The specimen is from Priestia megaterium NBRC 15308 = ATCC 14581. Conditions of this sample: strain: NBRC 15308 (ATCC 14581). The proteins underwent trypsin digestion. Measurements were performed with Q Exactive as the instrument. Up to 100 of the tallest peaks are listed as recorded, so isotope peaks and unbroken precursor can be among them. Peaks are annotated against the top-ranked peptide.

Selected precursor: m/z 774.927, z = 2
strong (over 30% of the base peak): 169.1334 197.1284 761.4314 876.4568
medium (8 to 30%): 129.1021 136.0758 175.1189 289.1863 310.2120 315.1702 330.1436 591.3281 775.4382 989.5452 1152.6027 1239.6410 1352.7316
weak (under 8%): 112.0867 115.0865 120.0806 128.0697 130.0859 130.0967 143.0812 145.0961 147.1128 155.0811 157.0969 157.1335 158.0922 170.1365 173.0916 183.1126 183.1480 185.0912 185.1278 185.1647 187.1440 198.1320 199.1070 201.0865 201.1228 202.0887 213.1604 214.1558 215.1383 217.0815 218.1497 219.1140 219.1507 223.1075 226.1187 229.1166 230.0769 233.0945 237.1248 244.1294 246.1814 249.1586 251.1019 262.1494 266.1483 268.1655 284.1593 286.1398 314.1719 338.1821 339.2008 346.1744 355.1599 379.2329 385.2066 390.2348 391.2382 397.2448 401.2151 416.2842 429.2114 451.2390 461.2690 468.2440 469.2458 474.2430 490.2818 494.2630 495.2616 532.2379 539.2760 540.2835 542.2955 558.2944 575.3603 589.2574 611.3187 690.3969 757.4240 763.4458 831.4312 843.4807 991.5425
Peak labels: 112.0867 is imm R-NH3, 136.0758 is imm Y, 157.1335 is int(AI-CO), 158.0922 is y1-NH3, 169.1334 is a2, 170.1365 is a2 13C, 175.1189 is y1, 183.1126 is int(IS-H2O), 185.1278 is int(AI), 185.1647 is int(VI-CO), 197.1284 is b2, 198.1320 is b2 13C, 201.1228 is int(IS), 213.1604 is int(VI), 223.1075 is int(SY-CO), 229.1166 is int(ID), 233.0945 is int(TM), 251.1019 is int(SY), 286.1398 is int(DAV), 310.2120 is b3, 379.2329 is b4-H2O, 397.2448 is b4, 490.2818 is y4, 542.2955 is b5-H2O, 591.3281 is y5, 611.3187 is y11-H2O^2, 690.3969 is y6, 761.4314 is y7, 876.4568 is y8, 989.5452 is y9, 1152.6027 is y10, 1239.6410 is y11, 1352.7316 is y12
Top candidate: PVISYIDAVTMAIR - near certain, 99%
PTMs: none | Chemical formula: C70H117N17O20S | Calculated monoisotopic mass: 1547.8382 Da | Matched intensity: 67% | Bond coverage: 10 of 13 | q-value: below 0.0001 | From protein: 2-oxoisovalerate dehydrogenase subunit beta (bfmBAB, A0A0B6AMB3) | Organism: Priestia megaterium | Residues whose order the peaks leave open: P1-V2, M11-I13